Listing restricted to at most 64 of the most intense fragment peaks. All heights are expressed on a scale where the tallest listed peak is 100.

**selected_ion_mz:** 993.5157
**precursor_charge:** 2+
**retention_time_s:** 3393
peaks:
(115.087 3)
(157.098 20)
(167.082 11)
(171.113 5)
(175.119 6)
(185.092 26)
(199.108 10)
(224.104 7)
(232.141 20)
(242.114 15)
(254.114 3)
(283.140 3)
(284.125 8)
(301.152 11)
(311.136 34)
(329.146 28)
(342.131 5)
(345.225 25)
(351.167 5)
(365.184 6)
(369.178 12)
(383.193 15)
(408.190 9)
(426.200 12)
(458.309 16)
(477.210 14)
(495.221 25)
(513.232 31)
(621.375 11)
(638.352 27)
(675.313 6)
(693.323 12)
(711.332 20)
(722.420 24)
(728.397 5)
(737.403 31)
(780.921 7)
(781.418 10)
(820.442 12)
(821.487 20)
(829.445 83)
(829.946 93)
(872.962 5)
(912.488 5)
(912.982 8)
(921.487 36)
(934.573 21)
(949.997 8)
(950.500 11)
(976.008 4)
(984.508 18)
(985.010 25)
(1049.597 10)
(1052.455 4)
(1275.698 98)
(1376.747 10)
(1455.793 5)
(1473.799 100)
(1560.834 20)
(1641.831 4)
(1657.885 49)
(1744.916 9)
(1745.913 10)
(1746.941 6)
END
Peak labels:
m/z 175.119: y1+ +R
m/z 232.141: y2+ +G
m/z 345.225: y3+ +L
m/z 458.309: y4+ +I
m/z 621.375: y5+ +Y
m/z 722.420: y6+ +T
m/z 821.487: y7+ +V
m/z 934.573: y8+ +I
m/z 1049.597: y9+ +D
m/z 1275.698: y11+ +PE
m/z 638.352: y11++
m/z 1376.747: y12+ +T
m/z 1473.799: y13+ +P
m/z 737.403: y13++
m/z 1560.834: y14+ +S
m/z 780.921: y14++
m/z 1657.885: y15+ +P
m/z 829.445: y15++
m/z 1744.916: y16+ +S
m/z 872.962: y16++
m/z 921.487: y17++ +P
m/z 949.997: y18++ +G
m/z 242.114: b3+ +SGP
m/z 329.146: b4+ +S
m/z 426.200: b5+ +P
m/z 513.232: b6+ +S
m/z 711.332: b8+ +PT
m/z 1052.455: b11+ +PED
m/z 1455.793: y13-H2O+
m/z 728.397: y13-H2O++
m/z 820.442: y15-H2O++
m/z 912.488: y17-H2O++
m/z 912.982: y17-NH3++
m/z 224.104: b3-H2O+
m/z 311.136: b4-H2O+
m/z 408.190: b5-H2O+
m/z 495.221: b6-H2O+
m/z 693.323: b8-H2O+
m/z 301.152: a4+
m/z 984.508: precursor-H2O++
m/z 985.010: precursor-NH3++
m/z 157.098: internal PS-CO
m/z 167.082: internal PS-H2O
m/z 171.113: internal LG
m/z 185.092: internal PS
m/z 199.108: internal PT
m/z 342.131: internal PED
m/z 369.178: internal PSPS
m/z 383.193: internal PSPT
m/z 781.418: y14++ isotope
m/z 829.946: y15++ isotope
m/z 950.500: y18++ isotope
m/z 1745.913: y16+ isotope
Sequence: SGPSPSPTPEDIVTYILGR
Estimated confidence: 0.99
Calculated mass: 1985.0106 Da
Precursor error: +3.2 ppm
Matched intensity: 95%
Bonds covered: 17 of 18
Protein match: C-type lectin domain family 11 member A (CLEC11A, Q9Y240)

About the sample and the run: The analysed material came from Homo sapiens. The fragmentation method was HCD.